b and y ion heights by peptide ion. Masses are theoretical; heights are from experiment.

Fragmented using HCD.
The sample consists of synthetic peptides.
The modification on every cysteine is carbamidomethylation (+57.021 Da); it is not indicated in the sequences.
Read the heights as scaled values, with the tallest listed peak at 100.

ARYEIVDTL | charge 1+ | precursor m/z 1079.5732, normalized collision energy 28
520.25: 6 b4;
633.34: 3 b5;
732.40: 4 b6;
847.43: 100 b7;
948.48: 4 b8

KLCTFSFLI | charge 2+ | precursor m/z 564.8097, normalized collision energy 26
132.10: 39 y1;
245.19: 26 y2;
737.37: 18 b6;
884.43: 100 b7;
997.52: 55 b8

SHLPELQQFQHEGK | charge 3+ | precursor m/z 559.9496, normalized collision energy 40
147.11: 15 y1;
167.09: 4 y3 2+;
204.13: 13 y2;
225.10: 100 b2;
235.62: 1 y4 2+;
333.18: 8 y3;
338.18: 63 b3;
339.18: 10 b6 2+;
403.21: 5 b7 2+;
435.24: 2 b4;
470.24: 22 y4;
564.28: 23 b5;
598.29: 6 y5;
622.31: 2 y10 2+;
670.83: 3 y11 2+;
677.36: 6 b6;
727.38: 2 y12 2+;
745.36: 11 y6;
805.42: 3 b7;
873.42: 4 y7;
1001.48: 2 y8;
1114.56: 3 y9;
1243.61: 2 y10